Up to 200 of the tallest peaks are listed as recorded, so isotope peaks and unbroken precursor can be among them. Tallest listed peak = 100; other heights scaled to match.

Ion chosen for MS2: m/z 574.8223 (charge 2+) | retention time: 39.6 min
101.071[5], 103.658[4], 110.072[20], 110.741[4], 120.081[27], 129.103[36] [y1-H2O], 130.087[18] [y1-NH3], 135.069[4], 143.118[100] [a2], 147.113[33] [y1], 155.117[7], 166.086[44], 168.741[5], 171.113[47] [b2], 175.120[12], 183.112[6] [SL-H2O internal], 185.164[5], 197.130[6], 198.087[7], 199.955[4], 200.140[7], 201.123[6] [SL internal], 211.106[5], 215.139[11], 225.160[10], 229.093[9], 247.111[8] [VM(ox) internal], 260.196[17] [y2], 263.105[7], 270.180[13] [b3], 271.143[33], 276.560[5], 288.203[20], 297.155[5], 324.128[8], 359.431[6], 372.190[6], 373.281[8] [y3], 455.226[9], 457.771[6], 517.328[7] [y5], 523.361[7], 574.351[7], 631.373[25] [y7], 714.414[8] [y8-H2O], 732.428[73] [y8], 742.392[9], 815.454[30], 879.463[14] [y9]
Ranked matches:
#1 GIVM(ox)TGGGSLLK (confidence 99%)
Modifications: oxidation on M4 | Elemental formula: C49H89N13O16S | Monoisotopic mass: 1147.6271 Da | Precursor mass error: +2.6 ppm | Observed mass: 1147.630 Da | Stretches of unproven order: G1-I2, G8-S9

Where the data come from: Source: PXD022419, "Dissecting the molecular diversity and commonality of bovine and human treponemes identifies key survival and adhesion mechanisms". Conditions of this sample: organism: Treponema pedis; material: cell pellet. Digestion was done with trypsin. The peptides were measured on Q Exactive.